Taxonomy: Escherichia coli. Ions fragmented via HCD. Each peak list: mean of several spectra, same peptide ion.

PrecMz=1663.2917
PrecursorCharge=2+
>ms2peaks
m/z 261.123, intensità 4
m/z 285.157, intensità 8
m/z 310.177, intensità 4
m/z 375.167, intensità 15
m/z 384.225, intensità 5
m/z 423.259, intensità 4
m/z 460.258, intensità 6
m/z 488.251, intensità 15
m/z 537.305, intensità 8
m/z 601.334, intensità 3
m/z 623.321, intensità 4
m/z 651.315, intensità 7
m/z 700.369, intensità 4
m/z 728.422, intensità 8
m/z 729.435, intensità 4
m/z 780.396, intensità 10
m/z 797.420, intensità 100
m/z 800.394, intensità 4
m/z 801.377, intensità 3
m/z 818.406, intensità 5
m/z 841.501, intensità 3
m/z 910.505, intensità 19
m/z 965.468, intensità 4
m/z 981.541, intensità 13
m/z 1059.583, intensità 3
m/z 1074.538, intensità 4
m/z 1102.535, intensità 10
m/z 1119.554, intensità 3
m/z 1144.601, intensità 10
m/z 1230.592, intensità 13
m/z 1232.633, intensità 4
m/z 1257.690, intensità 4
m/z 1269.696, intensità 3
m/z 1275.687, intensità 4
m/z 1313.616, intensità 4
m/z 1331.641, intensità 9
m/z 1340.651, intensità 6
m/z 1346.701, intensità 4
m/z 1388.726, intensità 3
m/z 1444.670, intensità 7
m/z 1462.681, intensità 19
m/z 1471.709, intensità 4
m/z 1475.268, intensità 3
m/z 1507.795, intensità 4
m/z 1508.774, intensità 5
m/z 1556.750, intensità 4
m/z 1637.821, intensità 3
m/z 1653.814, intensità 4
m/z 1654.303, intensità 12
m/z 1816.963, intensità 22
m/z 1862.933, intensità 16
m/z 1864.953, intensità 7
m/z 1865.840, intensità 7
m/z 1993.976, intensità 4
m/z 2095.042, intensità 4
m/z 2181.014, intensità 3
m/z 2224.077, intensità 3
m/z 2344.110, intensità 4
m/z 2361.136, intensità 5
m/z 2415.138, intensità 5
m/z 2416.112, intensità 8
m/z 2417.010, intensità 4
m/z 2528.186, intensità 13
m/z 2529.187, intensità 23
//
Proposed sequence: NVAVFDTAFHQ(deam)TMPEESYLYALPYNLYK
Estimated confidence: confident, 99%
Species: Escherichia coli
Identified fragments:
internal PY 261.123
b_3 285.157
y_2 310.177
internal PYN 375.167
b_4 384.225
y_3 423.259
internal LPYN 488.251
y_4 537.305
internal PYNLY 651.315
y_5 700.369
y_6-NH3 780.396
y_6 797.420
b_8-H2O 800.394
b_8-NH3 801.377
b_8 818.406
y_7 910.505
b_9 965.468
y_8 981.541
a_10 1074.538
b_10 1102.535
y_9 1144.601
y_10 1257.690
b_23++ 1313.616
y_22-H2O++ 1331.641
y_22++ 1340.651
y_24-H2O++ 1462.681
y_24++ 1471.709
y_12 1507.795
y_12 iso1 1508.774
y_26++ 1556.750
precursor-H2O++ 1654.303
y_15 1862.933
y_16 1993.976
y_17 2095.042
y_18 2224.077
y_19-NH3 2344.110
y_19 2361.136
b_21 2416.112
b_22 2529.187